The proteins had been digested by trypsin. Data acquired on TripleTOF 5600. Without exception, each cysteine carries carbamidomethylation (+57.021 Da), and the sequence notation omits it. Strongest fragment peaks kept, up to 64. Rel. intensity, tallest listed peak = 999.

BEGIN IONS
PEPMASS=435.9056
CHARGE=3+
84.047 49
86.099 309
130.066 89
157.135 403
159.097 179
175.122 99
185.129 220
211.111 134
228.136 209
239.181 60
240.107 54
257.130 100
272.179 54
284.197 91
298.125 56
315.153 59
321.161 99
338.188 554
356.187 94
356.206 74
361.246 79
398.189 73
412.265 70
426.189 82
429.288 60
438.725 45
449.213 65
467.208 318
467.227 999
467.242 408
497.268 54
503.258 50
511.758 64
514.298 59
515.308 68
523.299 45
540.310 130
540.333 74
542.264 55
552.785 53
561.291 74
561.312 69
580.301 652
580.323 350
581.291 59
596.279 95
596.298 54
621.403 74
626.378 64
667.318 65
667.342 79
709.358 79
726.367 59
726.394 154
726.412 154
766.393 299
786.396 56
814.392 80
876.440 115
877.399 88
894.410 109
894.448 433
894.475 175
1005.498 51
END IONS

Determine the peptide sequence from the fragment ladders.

Taking the precursor at m/z 435.9056 with its charge of 3+, we get a neutral mass of 1304.695 Da.

y series read C-terminus first; origin at water plus a proton (19.018):
y1 175.122: +156.104 = R
y2 338.188: +163.066 = Y
y3 467.227: +129.039 = E
y4 580.301: +113.074 = L/I
y5 766.393: +186.092 = W
y6 894.448: +128.055 = Q
The last y ion falls 411.25 short of MH+, which corresponds to residues left unassigned

b-ion series, N-terminus onward, starting at 1.007 (a proton):
b2 185.129: +184.122 = a gap that fits A + L/I (order open)
b3 284.197: +99.068 = V
b5 540.310: +256.113 = perhaps Q + Q
b6 726.394: +186.084 = W

Between the cleavages of b 284.197 and y 894.448, by the precursor mass: 128.06 = Q

Result: [184.122 Da]VQQWLEYR, incomplete where a mass is shown. I and L are not distinguished.

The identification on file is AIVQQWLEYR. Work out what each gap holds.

AI accounts for the 184.122 gap (calc. 184.121).
Calculated mass 1304.688 Da; observed 1304.695 Da.

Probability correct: 0.99
Peak labels:
  86.10 imm L/I
  157.14 a2+
  175.12 y1+
  185.13 b2+
  228.14 internal-VQ
  284.20 b3+
  321.16 y2-NH3+
  338.19 y2+
  438.73 y6-H2O++
  449.21 y3-H2O+
  467.23 y3+
  511.76 y7++
  540.31 b5+
  552.79 y8-NH3++
  561.29 y8++
  580.30 y4+
  709.36 b6-NH3+
  726.39 b6+
  766.39 y5+
  876.44 y6-H2O+
  894.45 y6+
  1005.50 y7-NH3+